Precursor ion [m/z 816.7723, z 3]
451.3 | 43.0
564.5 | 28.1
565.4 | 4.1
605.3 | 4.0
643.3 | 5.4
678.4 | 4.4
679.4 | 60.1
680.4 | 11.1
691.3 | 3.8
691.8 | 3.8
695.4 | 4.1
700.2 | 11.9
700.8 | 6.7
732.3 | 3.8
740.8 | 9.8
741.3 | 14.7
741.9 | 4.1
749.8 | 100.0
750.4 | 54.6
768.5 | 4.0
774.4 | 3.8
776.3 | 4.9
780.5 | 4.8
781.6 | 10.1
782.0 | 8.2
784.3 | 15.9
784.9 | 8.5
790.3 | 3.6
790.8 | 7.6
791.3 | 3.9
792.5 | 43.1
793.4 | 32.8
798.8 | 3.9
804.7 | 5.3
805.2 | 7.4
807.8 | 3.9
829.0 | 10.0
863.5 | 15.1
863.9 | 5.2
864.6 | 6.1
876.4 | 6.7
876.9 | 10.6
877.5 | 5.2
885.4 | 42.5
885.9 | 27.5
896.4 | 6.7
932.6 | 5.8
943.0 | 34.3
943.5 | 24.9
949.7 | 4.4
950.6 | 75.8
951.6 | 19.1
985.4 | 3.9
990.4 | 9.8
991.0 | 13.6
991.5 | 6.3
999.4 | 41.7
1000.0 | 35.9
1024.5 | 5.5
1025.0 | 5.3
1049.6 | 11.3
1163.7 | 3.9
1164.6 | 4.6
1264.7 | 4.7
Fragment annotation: 451.3 [y1], 564.5 [y2], 679.4 [y3], 792.5 [y4], 863.5 [y5], 950.6 [y6], 1049.6 [y7], 1163.7 [y8], 1264.7 [y9], 605.3 [b3], 768.5 [b4], 896.4 [b5], 1024.5 [b6], 643.3 [b8^2], 700.2 [b9^2], 749.8 [b10^2], 829.0 [b12^2], 885.4 [b13^2], 943.0 [b14^2], 999.4 [b15^2], 932.6 [y6-H2O], 740.8 [b10-H2O^2], 784.3 [b11-H2O^2], 990.4 [b15-H2O^2], 565.4 [y2 isotope], 680.4 [y3 isotope], 951.6 [y6 isotope]
Rank 1: K[TMTpro]GDYQQC[Carbamidomethyl]TNVSALDLK[TMTpro]
Reliability: 0.90
Other contenders: [TMTpro]-KGDYQQC[Carbamidomethyl]TNVSALDLK[TMTpro] (0.10)
Same sequence; the site is what is uncertain.
Formula: C93[13C]14H176N24[15N]4O34S
Calculated monoisotopic mass: 2447.2976 Da
Share of listed intensity explained: 63%
Residues the ladder does not order: K1-D3

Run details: Derived from Streptomyces formicae. Sample details: material: whole-cell biomass; medium: SFM agar; time: 5 days growth. Proteolysis: trypsin. Data were collected with CID fragmentation on Orbitrap Eclipse. Fragment masses are of low resolution, good to about 0.5 m/z.